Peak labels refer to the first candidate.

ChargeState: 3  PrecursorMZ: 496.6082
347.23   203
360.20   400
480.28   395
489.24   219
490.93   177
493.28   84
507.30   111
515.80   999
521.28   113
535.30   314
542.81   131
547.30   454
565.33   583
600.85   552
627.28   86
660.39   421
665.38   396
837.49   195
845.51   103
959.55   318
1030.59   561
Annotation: 347.23 [y3]; 547.30 [y5]; 660.39 [y6]; 845.51 [y7]; 959.55 [y8]; 480.28 [y8^2]; 1030.59 [y9]; 515.80 [y9^2]; 565.33 [y10^2]; 600.85 [y11^2]; 665.38 [y12^2]; 490.93 [precursor-17^3]
First choice: GTEAVANK[+57.0215]LAELSK, 0.90
Monoisotopic mass: 1486.7991 Da; Precursor error: +2.4 ppm; Neutral mass: 1486.803 Da

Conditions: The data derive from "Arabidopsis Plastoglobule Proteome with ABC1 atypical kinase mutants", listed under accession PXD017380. Sample from Arabidopsis thaliana. Experimental condition: strain: Col-0; time: 2.5 weeks growth; medium: soil, 16 hour photoperiod. The peptides come from proteins digested with trypsin. For these measurements the instrument was Q Exactive.